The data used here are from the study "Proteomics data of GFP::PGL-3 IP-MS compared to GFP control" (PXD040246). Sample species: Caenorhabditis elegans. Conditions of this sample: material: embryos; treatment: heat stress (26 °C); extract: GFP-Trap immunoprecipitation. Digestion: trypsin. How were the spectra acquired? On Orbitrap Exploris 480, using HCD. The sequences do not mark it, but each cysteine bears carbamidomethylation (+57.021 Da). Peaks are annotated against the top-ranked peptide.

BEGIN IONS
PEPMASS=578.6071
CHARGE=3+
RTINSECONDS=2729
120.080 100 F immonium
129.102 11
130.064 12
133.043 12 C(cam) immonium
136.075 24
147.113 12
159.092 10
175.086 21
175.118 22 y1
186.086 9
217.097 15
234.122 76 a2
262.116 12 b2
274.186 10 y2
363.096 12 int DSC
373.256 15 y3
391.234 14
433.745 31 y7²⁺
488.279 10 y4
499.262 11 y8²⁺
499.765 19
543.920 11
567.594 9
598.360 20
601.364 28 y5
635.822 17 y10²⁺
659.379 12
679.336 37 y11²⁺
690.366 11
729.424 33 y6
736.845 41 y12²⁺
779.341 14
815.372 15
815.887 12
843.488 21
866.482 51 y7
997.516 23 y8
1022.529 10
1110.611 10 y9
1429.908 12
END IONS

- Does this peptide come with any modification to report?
  No, none to report.

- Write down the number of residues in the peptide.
  Residue count: 14.

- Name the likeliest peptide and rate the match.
  NFDSCLMHQIDVVR
Reliability: almost certain, 99%

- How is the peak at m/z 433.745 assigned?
  At m/z 433.745: y7²⁺, corresponding to the last 7 residues (HQIDVVR), charge 2+.